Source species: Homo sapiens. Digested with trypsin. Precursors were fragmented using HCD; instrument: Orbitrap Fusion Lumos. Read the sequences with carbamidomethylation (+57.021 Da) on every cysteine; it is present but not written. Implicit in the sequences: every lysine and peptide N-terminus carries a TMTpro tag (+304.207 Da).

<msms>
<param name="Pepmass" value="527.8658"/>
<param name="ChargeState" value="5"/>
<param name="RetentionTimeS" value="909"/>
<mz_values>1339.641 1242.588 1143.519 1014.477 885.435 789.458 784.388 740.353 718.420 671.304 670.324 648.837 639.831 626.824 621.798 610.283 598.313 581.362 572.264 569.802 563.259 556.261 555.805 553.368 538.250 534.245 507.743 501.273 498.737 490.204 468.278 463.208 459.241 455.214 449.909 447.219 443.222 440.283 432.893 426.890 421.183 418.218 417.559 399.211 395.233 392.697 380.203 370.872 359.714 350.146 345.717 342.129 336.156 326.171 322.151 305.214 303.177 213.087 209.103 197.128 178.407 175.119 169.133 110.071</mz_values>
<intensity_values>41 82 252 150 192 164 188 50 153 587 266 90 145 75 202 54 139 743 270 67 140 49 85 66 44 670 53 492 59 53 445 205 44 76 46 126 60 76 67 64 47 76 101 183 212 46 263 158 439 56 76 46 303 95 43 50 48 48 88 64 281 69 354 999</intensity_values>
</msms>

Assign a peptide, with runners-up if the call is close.
YLHAPDHGTPVEETLHACQR
Certainty: secure

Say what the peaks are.
175.12: y1, 303.18: y2, 463.21: y3, 534.25: y4, 671.30: y5, 336.16: y5++, 784.39: y6, 392.70: y6++, 885.44: y7, 443.22: y7++, 1014.48: y8, 507.74: y8++, 1143.52: y9, 572.26: y9++, 1242.59: y10, 621.80: y10++, 1339.64: y11, 670.32: y11++, 447.22: y11+++, 468.28: b1, 581.36: b2, 718.42: b3, 359.71: b3++, 789.46: b4, 395.23: b4++, 501.27: b6++, 569.80: b7++, 380.20: b7+++, 598.31: b8++, 399.21: b8+++, 648.84: b9++, 432.89: b9+++, 498.74: y8-H2O++, 563.26: y9-H2O++, 740.35: y13-H2O++, 639.83: b9-H2O++, 440.28: a1, 553.37: a2, 169.13: int(PV-CO), 197.13: int(PV), 209.10: int(HA), 213.09: int(PD), 326.17: int(PVE), 350.15: int(PDH), 421.18: int(HAPD), 455.21: int(PVEE), 556.26: int(PVEET), 110.07: imm(H), 305.21: tag ion

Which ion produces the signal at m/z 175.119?
m/z 175.119 represents y1, namely the last residue (R), charge 1+.

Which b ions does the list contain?
b1, b2, b3, b4, b6, b7, b8 and b9.

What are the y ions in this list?
y1, y2, y3, y4, y5, y6, y7, y8, y9, y10 and y11.

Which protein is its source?
Aflatoxin B1 aldehyde reductase member 2 (AKR7A2, O43488), residues 139 to 158.